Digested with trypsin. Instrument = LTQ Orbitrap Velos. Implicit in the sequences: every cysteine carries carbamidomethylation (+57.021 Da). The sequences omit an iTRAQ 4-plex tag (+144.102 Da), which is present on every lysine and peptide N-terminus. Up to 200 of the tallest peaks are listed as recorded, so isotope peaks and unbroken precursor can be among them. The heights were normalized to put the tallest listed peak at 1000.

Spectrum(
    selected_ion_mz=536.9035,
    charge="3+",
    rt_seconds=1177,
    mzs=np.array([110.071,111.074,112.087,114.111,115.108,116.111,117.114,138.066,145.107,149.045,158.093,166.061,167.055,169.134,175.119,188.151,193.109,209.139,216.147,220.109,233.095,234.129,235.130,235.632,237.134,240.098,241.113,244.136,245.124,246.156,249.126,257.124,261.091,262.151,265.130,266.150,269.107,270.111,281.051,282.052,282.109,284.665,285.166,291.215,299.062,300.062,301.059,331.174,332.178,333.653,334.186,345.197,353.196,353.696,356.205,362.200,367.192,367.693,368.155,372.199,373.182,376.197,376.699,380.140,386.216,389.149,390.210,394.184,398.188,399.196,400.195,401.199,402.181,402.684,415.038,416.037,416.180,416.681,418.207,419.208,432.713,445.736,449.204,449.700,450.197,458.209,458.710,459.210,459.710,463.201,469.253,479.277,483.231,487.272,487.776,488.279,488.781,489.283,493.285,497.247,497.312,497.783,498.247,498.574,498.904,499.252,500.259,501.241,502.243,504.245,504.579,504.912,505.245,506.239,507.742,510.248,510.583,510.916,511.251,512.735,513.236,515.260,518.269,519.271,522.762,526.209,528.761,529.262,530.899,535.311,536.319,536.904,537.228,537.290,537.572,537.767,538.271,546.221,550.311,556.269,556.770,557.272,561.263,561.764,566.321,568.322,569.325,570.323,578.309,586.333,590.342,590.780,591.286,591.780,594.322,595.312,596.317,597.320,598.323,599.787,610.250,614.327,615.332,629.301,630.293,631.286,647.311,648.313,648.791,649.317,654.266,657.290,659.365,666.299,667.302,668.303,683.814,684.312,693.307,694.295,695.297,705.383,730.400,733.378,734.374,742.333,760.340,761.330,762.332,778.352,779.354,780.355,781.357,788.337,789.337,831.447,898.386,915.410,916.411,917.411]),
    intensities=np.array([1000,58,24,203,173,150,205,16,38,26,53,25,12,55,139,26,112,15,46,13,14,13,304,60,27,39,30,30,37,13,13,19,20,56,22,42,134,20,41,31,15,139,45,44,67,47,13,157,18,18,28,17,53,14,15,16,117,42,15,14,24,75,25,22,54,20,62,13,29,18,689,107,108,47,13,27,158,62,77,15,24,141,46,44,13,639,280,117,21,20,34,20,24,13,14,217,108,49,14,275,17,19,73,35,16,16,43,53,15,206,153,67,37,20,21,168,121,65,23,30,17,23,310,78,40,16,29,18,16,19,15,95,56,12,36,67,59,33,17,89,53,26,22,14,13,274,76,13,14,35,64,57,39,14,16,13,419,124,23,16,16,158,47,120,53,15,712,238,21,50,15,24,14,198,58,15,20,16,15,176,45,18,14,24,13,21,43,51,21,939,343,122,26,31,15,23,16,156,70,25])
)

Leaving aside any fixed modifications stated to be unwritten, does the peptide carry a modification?
Yes, specifically phosphorylation on S3.

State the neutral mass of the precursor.
That works out to 1607.689 Da: (m/z − 1.00728) × 3.

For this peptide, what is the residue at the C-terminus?
Arginine, written R.

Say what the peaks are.
175.119 y1+ +R, 262.151 y2+ +S, 390.210 y3+ +Q, 518.269 y4+ +Q, 647.311 y5+ +E, 778.352 y6+ +M, 915.410 y7+ +H, 458.209 y7++, 507.742 y8++ +V, 556.269 y9++ +P, 216.147 b1+ +A, 331.174 b2+ +D, 694.295 b5+ +S(ph)PV, 416.180 b6++ +H, 546.221 b8++ +ME, 610.250 b9++ +Q, 158.093 y1-NH3+, 244.136 y2-H2O+, 245.124 y2-NH3+, 372.199 y3-H2O+, 373.182 y3-NH3+, 500.259 y4-H2O+, 501.241 y4-NH3+, 629.301 y5-H2O+, 760.340 y6-H2O+, 761.330 y6-NH3+, 898.386 y7-NH3+, 449.204 y7-H2O++, 449.700 y7-NH3++, 590.780 y10-H3PO4++, 400.195 b3-H3PO4+, 497.247 b4-H3PO4+, 596.317 b5-H3PO4+, 733.378 b6-H3PO4+, 367.192 b6-H3PO4++, 432.713 b7-H3PO4++, 561.263 b9-H3PO4++, 188.151 a1+, 666.299 a5+, 504.245 p-H3PO4+++, 530.899 p-H2O+++, 536.904 p+++, 209.139 VH-CO internal, 233.095 ME-CO internal, 237.134 VH internal, 241.113 HM-CO internal, 257.124 QQ internal, 261.091 ME internal, 269.107 HM internal, 334.186 PVH internal, 389.149 MEQ internal, 526.209 HMEQ internal, 110.071 imm H, 112.087 imm R-NH3, 145.107 tag ion, 114.111 reporter, 115.108 reporter, 116.111 reporter, 117.114 reporter, 111.074 imm H iso1, 270.111 HM internal iso1, 332.178 b2+ iso1, 367.693 b6-H3PO4++ iso1, 401.199 b3-H3PO4+ iso1, 416.681 b6++ iso1, 450.197 y7-NH3++ iso1, 458.710 y7++ iso1, 459.210 y7++ iso2, 459.710 y7++ iso3, 498.247 b4-H3PO4+ iso1, 499.252 b4-H3PO4+ iso2, 502.243 y4-NH3+ iso1, 504.579 p-H3PO4+++ iso1, 504.912 p-H3PO4+++ iso2, 505.245 p-H3PO4+++ iso3, 519.271 y4+ iso1, 556.770 y9++ iso1, 557.272 y9++ iso2, 561.764 b9-H3PO4++ iso1, 591.286 y10-H3PO4++ iso1, 591.780 y10-H3PO4++ iso2, 597.320 b5-H3PO4+ iso1, 598.323 b5-H3PO4+ iso2, 630.293 y5-H2O+ iso1, 631.286 y5-H2O+ iso2, 648.313 y5+ iso1, 649.317 y5+ iso2, 667.302 a5+ iso1, 668.303 a5+ iso2, 695.297 b5+ iso1, 734.374 b6-H3PO4+ iso1, 762.332 y6-NH3+ iso1, 779.354 y6+ iso1, 780.355 y6+ iso2, 781.357 y6+ iso3, 916.411 y7+ iso1, 917.411 y7+ iso2

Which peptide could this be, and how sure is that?
1) ADS(ph)PVHMEQQSR, 99%

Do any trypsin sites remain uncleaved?
Missed sites: 0.

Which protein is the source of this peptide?
Mediator of RNA polymerase II transcription subunit 26 (MED26, O95402), residues 445 to 456.

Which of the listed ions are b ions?
b1, b2, b5, b6, b8 and b9.

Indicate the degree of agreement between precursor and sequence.
Since the calculated m/z is 536.9034, the error works out to +0.1 ppm.